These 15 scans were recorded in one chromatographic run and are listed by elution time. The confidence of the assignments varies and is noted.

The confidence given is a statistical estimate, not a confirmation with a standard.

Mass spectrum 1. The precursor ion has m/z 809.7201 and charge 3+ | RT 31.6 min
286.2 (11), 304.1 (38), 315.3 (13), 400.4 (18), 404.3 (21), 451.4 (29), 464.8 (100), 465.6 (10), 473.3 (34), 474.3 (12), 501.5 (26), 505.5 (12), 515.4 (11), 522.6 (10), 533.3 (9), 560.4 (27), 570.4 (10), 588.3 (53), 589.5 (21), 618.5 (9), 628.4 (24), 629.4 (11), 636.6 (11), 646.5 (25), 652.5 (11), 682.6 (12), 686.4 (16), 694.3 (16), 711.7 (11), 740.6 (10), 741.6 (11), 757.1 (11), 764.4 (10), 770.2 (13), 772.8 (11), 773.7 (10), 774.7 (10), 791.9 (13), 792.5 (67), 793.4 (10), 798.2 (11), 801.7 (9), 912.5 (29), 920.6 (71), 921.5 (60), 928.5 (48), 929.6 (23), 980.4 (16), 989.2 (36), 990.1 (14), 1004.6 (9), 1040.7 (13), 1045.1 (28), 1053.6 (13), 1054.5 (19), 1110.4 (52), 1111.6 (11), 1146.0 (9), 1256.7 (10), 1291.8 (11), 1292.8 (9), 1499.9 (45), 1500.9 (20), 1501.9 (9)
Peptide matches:
* HALEHPEPESEQN[+0.9840]GLERPGSGR	probable, 90%
Annotated peaks: 315.3 = y6^2; 451.4 = b4; 464.8 = y9^2; 473.3 = y5; 474.3 = y5 iso1; 588.3 = b5; 589.5 = b5 iso1; 694.3 = y13^2; 740.6 = y20^3; 764.4 = y21^3; 920.6 = y17^2; 928.5 = y9; 929.6 = y9 iso1; 989.2 = y18^2; 1053.6 = y19^2; 1110.4 = y20^2; 1146.0 = y21^2; 1256.7 = b11

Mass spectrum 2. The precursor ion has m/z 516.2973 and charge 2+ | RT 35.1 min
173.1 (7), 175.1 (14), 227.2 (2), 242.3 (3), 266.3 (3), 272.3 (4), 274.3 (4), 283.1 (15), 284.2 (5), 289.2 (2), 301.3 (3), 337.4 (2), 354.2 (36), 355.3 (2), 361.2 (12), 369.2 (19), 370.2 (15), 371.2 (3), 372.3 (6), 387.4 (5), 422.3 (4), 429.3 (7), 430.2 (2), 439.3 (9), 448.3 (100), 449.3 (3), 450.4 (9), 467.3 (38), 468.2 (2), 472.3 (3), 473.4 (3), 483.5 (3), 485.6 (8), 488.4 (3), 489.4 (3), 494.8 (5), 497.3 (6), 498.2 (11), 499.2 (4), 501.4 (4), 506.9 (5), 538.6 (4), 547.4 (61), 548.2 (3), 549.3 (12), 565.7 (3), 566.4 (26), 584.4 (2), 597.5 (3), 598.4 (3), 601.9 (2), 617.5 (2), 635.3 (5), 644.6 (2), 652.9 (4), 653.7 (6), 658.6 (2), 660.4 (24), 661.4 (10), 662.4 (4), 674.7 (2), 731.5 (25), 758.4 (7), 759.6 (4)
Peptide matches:
* EK[+43.0058]ALVSSVR	possible, 45%
* [+43.0058]-EKALVSSVR	possible, 40%
Annotated peaks for the leading candidate: 175.1 = y1; 283.1 = b2-H2O; 301.3 = b2; 354.2 = b3-H2O; 361.2 = y3; 372.3 = b3; 448.3 = y4; 449.3 = y4 iso1; 467.3 = b4-H2O; 547.4 = y5; 548.2 = y5 iso1; 566.4 = b5-H2O; 584.4 = b5; 660.4 = y6; 661.4 = y6 iso1; 731.5 = y7; 758.4 = b7

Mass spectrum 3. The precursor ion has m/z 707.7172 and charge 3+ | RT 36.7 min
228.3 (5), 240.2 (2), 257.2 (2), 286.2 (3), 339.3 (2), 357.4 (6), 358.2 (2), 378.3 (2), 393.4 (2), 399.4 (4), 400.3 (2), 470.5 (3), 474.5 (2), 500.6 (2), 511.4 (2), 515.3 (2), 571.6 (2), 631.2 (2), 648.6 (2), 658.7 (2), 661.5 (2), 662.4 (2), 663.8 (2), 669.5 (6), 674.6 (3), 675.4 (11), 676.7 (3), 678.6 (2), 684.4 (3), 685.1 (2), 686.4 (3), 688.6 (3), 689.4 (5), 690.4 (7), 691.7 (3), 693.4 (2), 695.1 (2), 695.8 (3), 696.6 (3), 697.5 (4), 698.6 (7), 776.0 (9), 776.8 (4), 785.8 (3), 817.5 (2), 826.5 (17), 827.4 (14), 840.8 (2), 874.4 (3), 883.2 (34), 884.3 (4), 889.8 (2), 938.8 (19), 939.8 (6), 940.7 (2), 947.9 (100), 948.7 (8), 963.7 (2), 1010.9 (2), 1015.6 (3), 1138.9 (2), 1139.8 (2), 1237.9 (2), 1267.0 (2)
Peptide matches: no confident match

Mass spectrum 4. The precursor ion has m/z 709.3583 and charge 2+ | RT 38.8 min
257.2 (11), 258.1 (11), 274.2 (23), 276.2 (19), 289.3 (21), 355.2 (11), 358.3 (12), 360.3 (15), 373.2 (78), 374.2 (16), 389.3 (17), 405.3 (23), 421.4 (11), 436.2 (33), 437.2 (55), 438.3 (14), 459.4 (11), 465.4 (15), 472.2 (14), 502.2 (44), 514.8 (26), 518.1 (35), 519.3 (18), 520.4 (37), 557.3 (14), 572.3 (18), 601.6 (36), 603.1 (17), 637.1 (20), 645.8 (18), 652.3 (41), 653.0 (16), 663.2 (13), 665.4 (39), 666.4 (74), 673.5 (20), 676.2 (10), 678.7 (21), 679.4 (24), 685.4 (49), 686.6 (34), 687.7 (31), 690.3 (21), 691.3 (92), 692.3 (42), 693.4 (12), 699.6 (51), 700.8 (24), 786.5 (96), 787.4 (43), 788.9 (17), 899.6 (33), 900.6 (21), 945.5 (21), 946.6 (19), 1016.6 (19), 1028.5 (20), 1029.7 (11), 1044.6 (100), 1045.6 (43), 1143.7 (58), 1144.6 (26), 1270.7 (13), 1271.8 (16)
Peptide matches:
* IC[+57.0215]DEITGRVPEK picked at isotope +1	probable, 90%
Annotated peaks: 274.2 = b2; 276.2 = y2; 355.2 = y3-H2O; 373.2 = y3; 374.2 = y3 iso1; 389.3 = b3; 472.2 = y4; 518.1 = b4; 572.3 = y10^2; 652.3 = y11^2; 685.4 = y6; 699.6 = prec-H2O^2; 786.5 = y7; 787.4 = y7 iso1; 899.6 = y8; 900.6 = y8 iso1; 945.5 = b8; 1016.6 = a9; 1028.5 = y9; 1029.7 = y9 iso1; 1044.6 = b9; 1045.6 = b9 iso1; 1143.7 = y10; 1144.6 = y10 iso1; 1270.7 = b11

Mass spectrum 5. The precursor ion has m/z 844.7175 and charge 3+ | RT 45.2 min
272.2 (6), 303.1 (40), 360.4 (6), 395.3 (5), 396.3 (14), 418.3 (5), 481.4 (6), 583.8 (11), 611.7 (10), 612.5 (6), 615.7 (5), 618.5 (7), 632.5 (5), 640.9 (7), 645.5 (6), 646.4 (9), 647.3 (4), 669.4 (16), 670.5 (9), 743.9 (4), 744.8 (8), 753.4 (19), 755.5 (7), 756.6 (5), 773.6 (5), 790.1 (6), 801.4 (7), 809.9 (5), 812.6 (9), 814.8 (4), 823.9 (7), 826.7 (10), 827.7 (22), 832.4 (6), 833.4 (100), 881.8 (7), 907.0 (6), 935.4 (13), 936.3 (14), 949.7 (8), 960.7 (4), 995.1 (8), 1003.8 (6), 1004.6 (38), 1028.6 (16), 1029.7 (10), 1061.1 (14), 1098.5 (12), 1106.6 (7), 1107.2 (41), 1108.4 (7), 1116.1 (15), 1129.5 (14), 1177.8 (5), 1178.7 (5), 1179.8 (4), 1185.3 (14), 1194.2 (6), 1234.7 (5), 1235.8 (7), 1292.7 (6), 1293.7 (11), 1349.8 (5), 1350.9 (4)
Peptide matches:
* QFHLHWGSSDDH[+57.0215]GSEHTVDGVK	unlikely, 20%
* QFHLHWGSSDDHGSEH[+57.0215]TVDGVK	unlikely, 5%
* QFHLHWGSSDDHGSE[+57.0215]HTVDGVK	unlikely, 5%
* anything else	likely, 70%
Annotated peaks for the leading candidate: 303.1 = y3; 395.3 = b3-H2O; 396.3 = b3-NH3; 418.3 = y4; 611.7 = y11^2; 618.5 = y6; 646.4 = b5-NH3; 647.3 = b5-NH3 iso1; 669.4 = y12^2; 755.5 = y7; 832.4 = b6-NH3; 833.4 = y16-H2O^2; 935.4 = y17^2; 1028.6 = y10; 1029.7 = y10 iso1

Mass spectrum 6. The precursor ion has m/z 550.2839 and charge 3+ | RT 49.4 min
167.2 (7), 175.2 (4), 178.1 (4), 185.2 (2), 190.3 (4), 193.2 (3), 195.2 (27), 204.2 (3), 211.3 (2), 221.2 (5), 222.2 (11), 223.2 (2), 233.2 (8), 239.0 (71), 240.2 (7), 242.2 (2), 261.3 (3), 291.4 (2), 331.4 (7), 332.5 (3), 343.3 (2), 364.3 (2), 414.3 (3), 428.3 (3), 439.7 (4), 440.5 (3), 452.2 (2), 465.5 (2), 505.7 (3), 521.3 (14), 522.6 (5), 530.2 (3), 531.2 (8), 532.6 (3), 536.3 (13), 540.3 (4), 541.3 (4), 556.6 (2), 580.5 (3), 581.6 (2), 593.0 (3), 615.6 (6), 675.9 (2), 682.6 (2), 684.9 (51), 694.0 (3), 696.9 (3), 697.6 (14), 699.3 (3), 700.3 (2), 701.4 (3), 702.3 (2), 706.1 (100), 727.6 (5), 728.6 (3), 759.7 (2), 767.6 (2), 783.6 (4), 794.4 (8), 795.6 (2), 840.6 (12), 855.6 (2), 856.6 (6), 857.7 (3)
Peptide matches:
* THPETLDKFDK[+43.0058]FK	likely, 70%
* THPETLDKFDKFK[+43.0058]	unlikely, 10%
* anything else	unlikely, 20%
Annotated peaks for the leading candidate: 233.2 = b4^2 or y3^2; 239.0 = b2; 428.3 = y6^2; 706.1 = y11^2; 794.4 = b7; 795.6 = b7 iso1; 855.6 = y6

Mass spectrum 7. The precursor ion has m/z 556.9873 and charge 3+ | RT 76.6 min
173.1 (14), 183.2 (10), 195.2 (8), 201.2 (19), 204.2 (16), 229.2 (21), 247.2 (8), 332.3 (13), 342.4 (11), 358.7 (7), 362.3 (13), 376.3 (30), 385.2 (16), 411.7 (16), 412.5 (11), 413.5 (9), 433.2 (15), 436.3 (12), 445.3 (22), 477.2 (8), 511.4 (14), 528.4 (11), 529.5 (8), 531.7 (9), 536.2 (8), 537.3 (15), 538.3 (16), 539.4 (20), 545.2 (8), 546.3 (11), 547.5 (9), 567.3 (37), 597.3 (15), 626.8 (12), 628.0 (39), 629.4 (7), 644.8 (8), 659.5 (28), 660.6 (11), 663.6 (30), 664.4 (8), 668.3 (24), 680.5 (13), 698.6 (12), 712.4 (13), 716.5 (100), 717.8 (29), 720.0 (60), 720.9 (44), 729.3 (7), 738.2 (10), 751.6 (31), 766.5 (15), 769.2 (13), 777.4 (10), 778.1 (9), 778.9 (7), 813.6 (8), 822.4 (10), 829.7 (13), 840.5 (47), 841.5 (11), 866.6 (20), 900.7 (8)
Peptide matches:
* HGC[+57.0215]TVLTALGTILK[+57.0215]K	possible, 60%
* HGC[+57.0215]TVLTALGTILKK[+57.0215]	unlikely, 15%
* anything else	unlikely, 25%
Annotated peaks for the leading candidate: 195.2 = b2; 332.3 = y2; 358.7 = y6^2; 376.3 = b7-H2O^2; 385.2 = b7^2; 445.3 = y3; 477.2 = b9^2; 537.3 = b5-H2O; 659.5 = y5; 660.6 = y5 iso1; 668.3 = b6; 716.5 = y6; 738.2 = y13^2; 766.5 = y14^2; 822.4 = b8-H2O; 829.7 = y7; 840.5 = b8; 841.5 = b8 iso1; 900.7 = y8

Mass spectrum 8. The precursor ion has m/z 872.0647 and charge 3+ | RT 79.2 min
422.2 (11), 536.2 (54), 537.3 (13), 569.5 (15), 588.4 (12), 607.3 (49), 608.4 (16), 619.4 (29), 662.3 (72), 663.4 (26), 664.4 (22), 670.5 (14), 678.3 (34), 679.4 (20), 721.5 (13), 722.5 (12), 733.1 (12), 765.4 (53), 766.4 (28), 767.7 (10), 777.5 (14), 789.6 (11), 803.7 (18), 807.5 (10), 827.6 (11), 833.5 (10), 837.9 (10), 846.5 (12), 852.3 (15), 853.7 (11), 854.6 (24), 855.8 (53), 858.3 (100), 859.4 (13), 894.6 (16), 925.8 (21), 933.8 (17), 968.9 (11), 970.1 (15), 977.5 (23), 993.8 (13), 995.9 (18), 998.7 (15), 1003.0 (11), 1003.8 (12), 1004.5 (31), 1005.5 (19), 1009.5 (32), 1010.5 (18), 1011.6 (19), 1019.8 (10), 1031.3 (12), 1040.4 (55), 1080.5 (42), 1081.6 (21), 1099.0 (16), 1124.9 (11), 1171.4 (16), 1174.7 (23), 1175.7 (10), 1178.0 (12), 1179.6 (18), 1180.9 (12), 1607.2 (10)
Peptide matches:
* LVQEVTDFAK[+43.0058]TC[+57.0215]VADESAANC[+57.0215]DK	probable, 90%
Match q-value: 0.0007
Annotated peaks: 422.2 = y3; 536.2 = y4; 537.3 = y4 iso1; 569.5 = b5; 607.3 = y5; 608.4 = y5 iso1; 670.5 = b6 or y12^2; 678.3 = y6; 679.4 = y6 iso1; 765.4 = y7; 766.4 = y7 iso1; 803.7 = b14^2; 894.6 = y8; 925.8 = b16^2; 968.9 = b17^2; 1004.5 = b18^2; 1009.5 = y9; 1010.5 = y9 iso1; 1031.3 = b19-H2O^2; 1040.4 = b19^2; 1080.5 = y10; 1081.6 = y10 iso1; 1174.7 = b10; 1175.7 = b10 iso1; 1179.6 = y11

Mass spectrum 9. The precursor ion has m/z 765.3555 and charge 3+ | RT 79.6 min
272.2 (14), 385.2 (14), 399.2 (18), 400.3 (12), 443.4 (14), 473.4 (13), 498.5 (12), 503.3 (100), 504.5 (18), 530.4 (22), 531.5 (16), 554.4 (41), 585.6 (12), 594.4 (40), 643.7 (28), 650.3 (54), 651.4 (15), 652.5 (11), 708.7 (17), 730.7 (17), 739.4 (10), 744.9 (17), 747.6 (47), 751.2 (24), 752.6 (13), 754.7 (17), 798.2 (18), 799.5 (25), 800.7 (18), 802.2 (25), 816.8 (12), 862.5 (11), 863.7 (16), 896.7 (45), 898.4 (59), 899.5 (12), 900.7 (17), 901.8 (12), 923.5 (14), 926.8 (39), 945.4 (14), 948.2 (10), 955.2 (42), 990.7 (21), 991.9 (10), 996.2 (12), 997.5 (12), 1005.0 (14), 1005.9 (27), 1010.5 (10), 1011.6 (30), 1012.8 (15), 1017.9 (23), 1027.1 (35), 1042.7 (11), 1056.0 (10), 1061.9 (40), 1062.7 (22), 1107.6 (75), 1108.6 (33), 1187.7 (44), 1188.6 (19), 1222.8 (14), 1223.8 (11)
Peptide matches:
* GKEAPFTH[+57.0215]FDPSC[+57.0215]LFPAC[+57.0215]R	unlikely, 25%
* [+57.0215]-GKEAPFTHFDPSC[+57.0215]LFPAC[+57.0215]R	unlikely, 20%
* GKEAPFTHFD[+57.0215]PSC[+57.0215]LFPAC[+57.0215]R	unlikely, 10%
* GK[+57.0215]EAPFTHFDPSC[+57.0215]LFPAC[+57.0215]R	unlikely, 10%
* anything else	unlikely, 35%
Annotated peaks for the leading candidate: 503.3 = y4; 504.5 = y4 iso1; 554.4 = y9^2; 594.4 = b10^2; 650.3 = y5; 651.4 = y5 iso1; 896.7 = b15^2; 923.5 = y7; 955.2 = y15^2; 990.7 = y16^2; 1010.5 = y8; 1107.6 = y9; 1108.6 = y9 iso1; 1187.7 = b10; 1188.6 = b10 iso1; 1222.8 = y10; 1223.8 = y10 iso1

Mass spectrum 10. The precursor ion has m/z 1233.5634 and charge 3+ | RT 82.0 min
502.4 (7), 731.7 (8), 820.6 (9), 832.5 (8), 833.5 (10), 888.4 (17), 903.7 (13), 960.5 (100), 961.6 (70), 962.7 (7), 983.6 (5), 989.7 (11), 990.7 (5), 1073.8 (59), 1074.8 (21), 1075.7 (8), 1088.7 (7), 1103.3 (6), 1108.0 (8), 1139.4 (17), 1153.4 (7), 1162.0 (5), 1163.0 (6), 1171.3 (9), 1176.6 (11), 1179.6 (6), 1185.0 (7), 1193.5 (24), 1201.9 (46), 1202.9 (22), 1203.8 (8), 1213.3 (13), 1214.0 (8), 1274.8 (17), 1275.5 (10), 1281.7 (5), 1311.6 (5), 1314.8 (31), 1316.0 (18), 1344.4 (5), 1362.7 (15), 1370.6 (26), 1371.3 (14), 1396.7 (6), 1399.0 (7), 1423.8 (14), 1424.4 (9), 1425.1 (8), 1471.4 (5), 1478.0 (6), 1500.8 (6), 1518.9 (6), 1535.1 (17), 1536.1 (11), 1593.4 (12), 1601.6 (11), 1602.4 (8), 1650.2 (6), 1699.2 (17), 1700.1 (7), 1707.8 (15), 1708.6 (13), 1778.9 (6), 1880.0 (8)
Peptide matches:
* N[+0.9840]GNPNGEGLPHWPEYDEQEGYLQIGATTQQAQR	possible, 40%
* NGNPN[+0.9840]GEGLPHWPEYDEQEGYLQIGATTQQAQR	unlikely, 25%
* NGN[+0.9840]PNGEGLPHWPEYDEQEGYLQIGATTQQAQR	unlikely, 5%
* anything else	unlikely, 30%
Annotated peaks for the leading candidate: 502.4 = y4; 731.7 = y6; 903.7 = y8; 960.5 = y9; 961.6 = y9 iso1; 1073.8 = y10; 1074.8 = y10 iso1; 1088.7 = b11; 1176.6 = y31^3; 1201.9 = y11; 1202.9 = y11 iso1; 1213.3 = y21^2; 1274.8 = b12; 1314.8 = y12; 1316.0 = y12 iso1; 1370.6 = b24^2; 1399.0 = b25^2; 1478.0 = y13; 1500.8 = b14; 1535.1 = y14; 1536.1 = y14 iso1; 1601.6 = y28^2; 1699.2 = b31^2; 1778.9 = b16

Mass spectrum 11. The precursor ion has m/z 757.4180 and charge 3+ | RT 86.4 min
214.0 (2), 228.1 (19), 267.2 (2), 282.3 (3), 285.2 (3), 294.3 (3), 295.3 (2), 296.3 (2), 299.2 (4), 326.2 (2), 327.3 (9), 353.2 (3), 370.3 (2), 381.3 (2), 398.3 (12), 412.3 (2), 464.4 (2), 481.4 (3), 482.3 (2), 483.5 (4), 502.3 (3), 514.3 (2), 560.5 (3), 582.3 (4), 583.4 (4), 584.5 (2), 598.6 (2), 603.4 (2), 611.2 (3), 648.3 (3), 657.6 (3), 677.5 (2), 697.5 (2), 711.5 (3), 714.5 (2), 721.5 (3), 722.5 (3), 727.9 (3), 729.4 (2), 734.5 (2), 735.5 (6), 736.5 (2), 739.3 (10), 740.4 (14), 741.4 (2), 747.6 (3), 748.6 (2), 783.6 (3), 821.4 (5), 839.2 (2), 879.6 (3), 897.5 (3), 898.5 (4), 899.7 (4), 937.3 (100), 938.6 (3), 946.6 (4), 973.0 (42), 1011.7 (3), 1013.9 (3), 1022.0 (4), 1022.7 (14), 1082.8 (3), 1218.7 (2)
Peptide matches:
* LNVAPVSDIIEIK[+57.0215]SPDTFVR	unlikely, 30%
* LNVAPVSDIIE[+57.0215]IKSPDTFVR	unlikely, 5%
* anything else	likely, 65%
Annotated peaks for the leading candidate: 228.1 = b2; 299.2 = a3; 327.3 = b3; 381.3 = b4-NH3; 398.3 = b4; 734.5 = y6; 821.4 = y7; 839.2 = y14^2; 937.3 = y16^2; 973.0 = y17^2

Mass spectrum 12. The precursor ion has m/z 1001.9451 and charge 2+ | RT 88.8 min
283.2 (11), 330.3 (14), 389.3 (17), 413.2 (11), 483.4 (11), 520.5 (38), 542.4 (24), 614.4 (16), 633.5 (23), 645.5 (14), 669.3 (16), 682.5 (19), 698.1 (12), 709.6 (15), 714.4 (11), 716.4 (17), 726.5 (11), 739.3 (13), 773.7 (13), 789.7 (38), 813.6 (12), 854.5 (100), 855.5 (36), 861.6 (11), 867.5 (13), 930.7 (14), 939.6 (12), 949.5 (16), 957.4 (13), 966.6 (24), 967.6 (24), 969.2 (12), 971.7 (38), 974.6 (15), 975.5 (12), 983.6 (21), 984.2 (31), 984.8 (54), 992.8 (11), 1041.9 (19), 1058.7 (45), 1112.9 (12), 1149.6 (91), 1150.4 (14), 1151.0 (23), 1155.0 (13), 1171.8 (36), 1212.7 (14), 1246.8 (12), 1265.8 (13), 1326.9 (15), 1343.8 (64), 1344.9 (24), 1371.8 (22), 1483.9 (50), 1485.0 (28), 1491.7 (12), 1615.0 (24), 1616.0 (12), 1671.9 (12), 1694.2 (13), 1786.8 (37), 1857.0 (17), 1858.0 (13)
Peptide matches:
* YFDSFGDLSSASAIMGNAK with a sodium ion in place of a proton (+21.982 Da); the site is not settled	probable, 90%
Annotated peaks: 283.2 = a2; 389.3 = y4; 520.5 = y5; 633.5 = y6; 682.5 = b5; 739.3 = b6; 854.5 = b7; 855.5 = b7 iso1; 939.6 = a8; 949.5 = b8-H2O or y10; 967.6 = b8; 1149.6 = y12; 1212.7 = b11; 1246.8 = y13-H2O; 1483.9 = b14; 1485.0 = b14 iso1; 1615.0 = b15; 1616.0 = b15 iso1; 1671.9 = b16; 1857.0 = b18; 1858.0 = b18 iso1

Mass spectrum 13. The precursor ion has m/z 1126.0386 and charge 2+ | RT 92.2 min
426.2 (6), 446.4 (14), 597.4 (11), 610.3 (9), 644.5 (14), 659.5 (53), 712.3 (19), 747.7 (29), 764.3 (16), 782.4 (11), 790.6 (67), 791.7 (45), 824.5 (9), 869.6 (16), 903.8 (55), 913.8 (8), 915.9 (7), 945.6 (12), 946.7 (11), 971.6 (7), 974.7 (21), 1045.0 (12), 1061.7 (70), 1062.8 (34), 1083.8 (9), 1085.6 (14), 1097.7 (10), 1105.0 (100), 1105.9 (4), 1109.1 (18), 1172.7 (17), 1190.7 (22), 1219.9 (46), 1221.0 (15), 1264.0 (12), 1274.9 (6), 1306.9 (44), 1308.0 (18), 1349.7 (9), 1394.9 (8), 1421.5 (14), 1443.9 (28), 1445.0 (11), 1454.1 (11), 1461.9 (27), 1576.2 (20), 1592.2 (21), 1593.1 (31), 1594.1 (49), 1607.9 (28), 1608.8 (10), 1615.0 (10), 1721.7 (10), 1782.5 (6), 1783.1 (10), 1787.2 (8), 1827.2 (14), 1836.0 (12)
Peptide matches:
* YFDSFGDLSSASAIMGNAK[+43.0058]VK	likely, 80%
* YFDSFGDLSSASAIMGNAKVK[+43.0058]	unlikely, 10%
Annotated peaks for the leading candidate: 426.2 = b3; 659.5 = y6; 790.6 = y7; 903.8 = y8; 913.8 = y18^2; 945.6 = b8; 974.7 = y9; 1045.0 = y20^2; 1061.7 = y10; 1062.8 = y10 iso1; 1172.7 = b11-H2O; 1190.7 = b11; 1219.9 = y12; 1221.0 = y12 iso1; 1306.9 = y13; 1308.0 = y13 iso1; 1443.9 = b14-H2O; 1445.0 = b14-H2O iso1; 1461.9 = b14; 1592.2 = y16; 1593.1 = b15

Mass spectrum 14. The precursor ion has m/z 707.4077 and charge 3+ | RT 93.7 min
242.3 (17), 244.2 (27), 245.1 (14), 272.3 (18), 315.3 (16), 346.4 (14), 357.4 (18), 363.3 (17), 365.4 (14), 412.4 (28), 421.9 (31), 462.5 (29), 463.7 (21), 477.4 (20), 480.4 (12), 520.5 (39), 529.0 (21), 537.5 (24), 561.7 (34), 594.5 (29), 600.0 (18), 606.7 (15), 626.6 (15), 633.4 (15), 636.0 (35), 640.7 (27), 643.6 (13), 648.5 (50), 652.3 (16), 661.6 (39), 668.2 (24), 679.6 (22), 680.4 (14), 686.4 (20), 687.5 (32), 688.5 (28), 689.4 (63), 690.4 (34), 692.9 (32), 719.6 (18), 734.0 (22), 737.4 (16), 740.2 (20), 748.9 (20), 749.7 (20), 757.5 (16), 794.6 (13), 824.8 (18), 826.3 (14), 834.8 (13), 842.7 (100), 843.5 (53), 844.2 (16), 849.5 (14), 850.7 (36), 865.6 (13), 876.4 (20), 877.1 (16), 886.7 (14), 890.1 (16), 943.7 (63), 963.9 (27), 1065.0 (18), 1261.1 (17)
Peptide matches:
* ELVD[-18.0106]GKLILTLTHGSVVSTR	likely, 80%
* E[-18.0106]LVDGKLILTLTHGSVVSTR	unlikely, 5%
* anything else	unlikely, 15%
Annotated peaks for the leading candidate: 346.4 = y3-NH3; 363.3 = y3; 421.9 = y8^2; 462.5 = y4; 529.0 = y10^2; 561.7 = y5 or y16^3; 636.0 = y12^2; 648.5 = y6; 692.9 = y13^2; 719.6 = b7-H2O; 737.4 = b14^2; 842.7 = y8; 850.7 = b8; 890.1 = y17^2; 943.7 = y9; 963.9 = b9; 1065.0 = b10

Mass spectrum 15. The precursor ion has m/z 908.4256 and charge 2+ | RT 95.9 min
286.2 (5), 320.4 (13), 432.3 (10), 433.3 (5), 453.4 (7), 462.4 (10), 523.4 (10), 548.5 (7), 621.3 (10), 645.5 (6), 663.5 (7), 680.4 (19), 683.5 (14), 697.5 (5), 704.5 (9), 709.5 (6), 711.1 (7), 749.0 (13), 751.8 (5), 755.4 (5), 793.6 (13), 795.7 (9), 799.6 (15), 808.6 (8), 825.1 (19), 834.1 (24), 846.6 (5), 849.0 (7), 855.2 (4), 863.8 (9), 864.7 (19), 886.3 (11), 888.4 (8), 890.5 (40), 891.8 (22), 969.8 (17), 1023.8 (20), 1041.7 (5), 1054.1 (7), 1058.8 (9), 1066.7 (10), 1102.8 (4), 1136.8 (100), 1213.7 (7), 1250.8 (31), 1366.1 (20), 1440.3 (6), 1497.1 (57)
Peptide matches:
* AISEELDH[+57.0215]ALNDMTSI	unlikely, 35%
* [+57.0215]-AISEELDHALNDMTSI	unlikely, 25%
* AISEELD[+57.0215]HALNDMTSI	unlikely, 5%
* anything else	unlikely, 35%
Annotated peaks for the leading candidate: 320.4 = y3; 548.5 = y5-H2O; 663.5 = y6-NH3; 680.4 = y6; 683.5 = b12^2; 749.0 = b13^2; 793.6 = y7; 799.6 = b14^2; 846.6 = y8-H2O; 864.7 = y8; 1023.8 = b9; 1041.7 = y9-NH3; 1058.8 = y9; 1136.8 = b10; 1250.8 = b11; 1366.1 = b12; 1497.1 = b13

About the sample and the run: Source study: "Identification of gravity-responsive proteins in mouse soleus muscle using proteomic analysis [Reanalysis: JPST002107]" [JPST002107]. The sample analysed here came from Mus musculus. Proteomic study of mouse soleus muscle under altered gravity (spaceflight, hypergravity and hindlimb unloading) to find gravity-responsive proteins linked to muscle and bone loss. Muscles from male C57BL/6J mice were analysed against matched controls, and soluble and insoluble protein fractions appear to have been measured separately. Conditions of this sample: strain: C57BL/6J; material: soleus muscle; treatment: spaceflight. Digested with trypsin. Mass spectrometer: LTQ Orbitrap Elite. Fragment masses are of low resolution, good to about 0.5 m/z.